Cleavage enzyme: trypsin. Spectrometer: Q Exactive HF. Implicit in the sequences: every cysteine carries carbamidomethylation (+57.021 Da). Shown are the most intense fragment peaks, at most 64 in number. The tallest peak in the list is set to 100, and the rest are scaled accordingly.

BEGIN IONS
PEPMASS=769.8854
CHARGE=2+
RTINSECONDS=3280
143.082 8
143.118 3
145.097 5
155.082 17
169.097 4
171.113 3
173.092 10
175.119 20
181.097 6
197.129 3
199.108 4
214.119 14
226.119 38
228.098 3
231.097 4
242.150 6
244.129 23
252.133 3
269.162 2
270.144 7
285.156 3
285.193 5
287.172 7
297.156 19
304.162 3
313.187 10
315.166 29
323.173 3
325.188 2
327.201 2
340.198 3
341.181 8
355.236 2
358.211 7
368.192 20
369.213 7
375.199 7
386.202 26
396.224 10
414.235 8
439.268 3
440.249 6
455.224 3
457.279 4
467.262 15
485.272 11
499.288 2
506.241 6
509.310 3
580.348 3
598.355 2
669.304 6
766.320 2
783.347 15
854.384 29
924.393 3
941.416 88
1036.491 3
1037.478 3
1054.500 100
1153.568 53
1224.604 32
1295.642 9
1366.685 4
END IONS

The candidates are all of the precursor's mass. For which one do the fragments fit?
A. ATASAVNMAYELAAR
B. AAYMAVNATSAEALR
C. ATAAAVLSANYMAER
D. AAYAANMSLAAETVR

C - ATAAAVLSANYMAER.

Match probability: 99%
Peak annotations: 1054.50 is y9, 941.42 is y8, 1153.57 is y10, 226.12 is b3-H2O, 1224.60 is y11, 854.38 is y7, 315.17 is b4, 386.20 is b5, 244.13 is b3, 368.19 is b5-H2O, 175.12 is y1, 297.16 is b4-H2O, 155.08 is b2-H2O, 783.35 is y6, 467.26 is b6-H2O, 214.12 is AAA internal, 485.27 is b6, 173.09 is b2, 313.19 is AAAV internal, 1295.64 is y12, 143.08 is AA internal, 287.17 is a4, 358.21 is a5, 375.20 is y3, 669.30 is y5, 242.15 is AAV internal, 506.24 is y4, 145.10 is a2, 1366.69 is y13, 457.28 is a6, 171.11 is AV internal, 1036.49 is y9-H2O, 143.12 is AV-CO internal, 304.16 is y2, 580.35 is b7-H2O, 1037.48 is y9-NH3, 924.39 is y8-NH3, 355.24 is AAVL internal, 598.36 is b7, 766.32 is y6-NH3